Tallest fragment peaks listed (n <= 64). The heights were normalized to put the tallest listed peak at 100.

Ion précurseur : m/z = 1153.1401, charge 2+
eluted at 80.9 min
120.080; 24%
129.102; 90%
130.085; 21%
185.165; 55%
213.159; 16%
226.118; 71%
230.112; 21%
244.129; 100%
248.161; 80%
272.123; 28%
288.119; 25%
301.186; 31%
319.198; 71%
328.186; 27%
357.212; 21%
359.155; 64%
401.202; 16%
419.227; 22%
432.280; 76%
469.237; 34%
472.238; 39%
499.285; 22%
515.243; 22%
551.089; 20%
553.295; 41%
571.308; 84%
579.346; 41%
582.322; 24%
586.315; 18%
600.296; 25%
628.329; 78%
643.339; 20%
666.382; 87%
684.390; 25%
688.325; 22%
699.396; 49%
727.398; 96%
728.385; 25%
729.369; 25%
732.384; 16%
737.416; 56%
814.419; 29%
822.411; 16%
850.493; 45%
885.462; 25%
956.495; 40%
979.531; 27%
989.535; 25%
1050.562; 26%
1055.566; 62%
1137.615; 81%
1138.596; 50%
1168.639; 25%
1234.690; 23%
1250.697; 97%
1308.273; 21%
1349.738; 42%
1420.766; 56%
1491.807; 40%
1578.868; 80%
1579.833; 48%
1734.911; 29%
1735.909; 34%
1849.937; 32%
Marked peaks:
244.129: int(DK)
1250.697: y12
727.398: b7
129.102: y1-H2O
666.382: y6
571.308: b5
1137.615: y11
248.161: y2
1578.868: y16
628.329: b6
432.280: y4
319.198: y3
359.155: int(DKD)
1055.566: b11
737.416: y7
185.165: a2
699.396: a7
850.493: y8
553.295: b5-H2O
579.346: y5
956.495: b10
472.238: int(LDKD)
301.186: y3-H2O
814.419: b8
272.123: int(DGV)
328.186: b3
979.531: y9
1050.562: y10
728.385: b15^2
1168.639: b12
885.462: b9
288.119: int(SAE)
989.535: y20^2
120.080: imm. F
419.227: int(LASF)
130.085: y1-NH3
357.212: int(LDK)
230.112: int(SAA)
213.159: b2
401.202: int(ISAE)
Candidate: VLDKDGVSAAVISAELASFLATK - confident
Chemical formula: C103H173N25O34
Calculated mass: 2304.2577 Da
Share of listed intensity explained: 73%
Order taken from the database: V1-L2, K4-D5, T22-K23

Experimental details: Sampled organism(s): Homo sapiens. Conditions of this sample: clinical group: histologically normal; time: adult; material: B cells; extract: basic reversed-phase peptide fractionation; method: basic reversed-phase fractionation, LTQ Orbitrap Elite; fraction: 06. Fragmentation by HCD.